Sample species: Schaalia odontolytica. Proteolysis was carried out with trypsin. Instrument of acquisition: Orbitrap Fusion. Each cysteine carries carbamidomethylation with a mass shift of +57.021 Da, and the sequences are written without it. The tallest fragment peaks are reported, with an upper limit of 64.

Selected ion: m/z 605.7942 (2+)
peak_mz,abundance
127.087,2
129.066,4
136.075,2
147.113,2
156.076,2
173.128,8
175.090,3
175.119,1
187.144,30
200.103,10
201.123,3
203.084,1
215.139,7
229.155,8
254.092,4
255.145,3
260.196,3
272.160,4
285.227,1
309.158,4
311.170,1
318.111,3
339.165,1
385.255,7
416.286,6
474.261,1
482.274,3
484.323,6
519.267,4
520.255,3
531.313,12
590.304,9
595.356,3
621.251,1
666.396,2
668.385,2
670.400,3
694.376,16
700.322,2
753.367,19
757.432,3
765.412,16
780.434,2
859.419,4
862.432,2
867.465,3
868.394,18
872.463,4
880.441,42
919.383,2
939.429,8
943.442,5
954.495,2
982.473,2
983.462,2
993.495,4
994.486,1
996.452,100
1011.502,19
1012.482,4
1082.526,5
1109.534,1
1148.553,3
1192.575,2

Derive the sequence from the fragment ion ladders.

The precursor appears at m/z 605.7942 with charge 2+; its neutral mass is 1209.574 Da.

y ions read from the C-terminal end; the starting point is water plus a proton (19.018):
y1 175.119: +156.101 = R
y? 519.267: +344.148 = a gap that this step does not resolve
y? 590.304: +71.037 = A
y? 753.367: +163.063 = Y
y? 868.394: +115.027 = D
y? 939.429: +71.035 = A
y? 996.452: +57.023 = G
y? 1109.534: +113.082 = L/I
Step from the last y ion to MH+: 101.05 = T

b ions in order from the N-terminus, measured from a proton (1.007):
b2 215.139: +214.132 = maybe L/I + T; order not shown
b3 272.160: +57.021 = G

Result: TLGADYA<344.148>R, incomplete where a mass is shown. Each L may be isoleucine.

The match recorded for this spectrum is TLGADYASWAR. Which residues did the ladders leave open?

SWA weighs 344.148, for the gap of 344.148.
Total: 1209.578 Da calculated, 1209.574 Da from the precursor.

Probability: 99%
Fragment matches: y1 at 175.119 | y4 at 519.267 | y5 at 590.304 | y6 at 753.367 | y7 at 868.394 | y8 at 939.429 | y9 at 996.452 | y10 at 1109.534 | b2 at 215.139 | b3 at 272.160 | a2 at 187.144 | int. GA at 129.066 | imm Y at 136.075